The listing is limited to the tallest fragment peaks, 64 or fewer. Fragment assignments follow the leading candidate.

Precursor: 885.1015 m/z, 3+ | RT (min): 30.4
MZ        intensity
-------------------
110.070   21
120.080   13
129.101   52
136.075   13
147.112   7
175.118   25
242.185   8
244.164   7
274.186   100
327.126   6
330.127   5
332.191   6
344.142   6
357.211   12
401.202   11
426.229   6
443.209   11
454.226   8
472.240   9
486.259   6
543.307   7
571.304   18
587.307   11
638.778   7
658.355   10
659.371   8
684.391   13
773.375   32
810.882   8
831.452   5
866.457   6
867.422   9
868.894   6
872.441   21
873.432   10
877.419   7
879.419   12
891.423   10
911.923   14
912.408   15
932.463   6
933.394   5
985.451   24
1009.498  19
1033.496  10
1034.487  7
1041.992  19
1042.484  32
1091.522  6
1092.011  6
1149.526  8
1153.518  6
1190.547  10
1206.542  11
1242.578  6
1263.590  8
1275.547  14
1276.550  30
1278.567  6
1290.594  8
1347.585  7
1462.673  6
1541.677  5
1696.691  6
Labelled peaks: 110.07: immonium H, 120.08: immonium F, 175.12: y1, 242.19: b2, 274.19: y2, 330.13: internal-DDV, 344.14: internal-LDD, 357.21: b3, 443.21: internal-LDDV, 454.23: b4-H2O, 472.24: b4, 486.26: y4, 543.31: a5, 571.30: b5, 587.31: y5, 684.39: b6, 773.38: y7, 810.88: y16²⁺, 831.45: b7, 872.44: y8, 879.42: prec-NH3³⁺, 891.42: b17²⁺, 911.92: y18²⁺, 985.45: y19²⁺, 1009.50: y9, 1033.50: y20-NH3²⁺, 1041.99: y20²⁺, 1091.52: y21²⁺, 1190.55: b23²⁺, 1206.54: y23²⁺, 1290.59: y12, 1462.67: y14
Rank 1: KLDDVIFSDSAATSGHHVGETPDVR
Conf.: 99%
Runners-up: nothing close
Modified residues: none; Formula: C113H177N33O41; Calculated mass: 2652.2780 Da; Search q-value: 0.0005; Neutral mass: 2652.283 Da; Cleavage: one end was not made by the enzyme

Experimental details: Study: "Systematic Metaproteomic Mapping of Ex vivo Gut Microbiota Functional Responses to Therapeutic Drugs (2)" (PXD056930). Sample conditions: organism: human gut metagenome; material: feces (ex vivo cultured gut microbiota). The proteins underwent trypsin digestion. The spectra come from Orbitrap Exploris 480, and fragmentation was by HCD.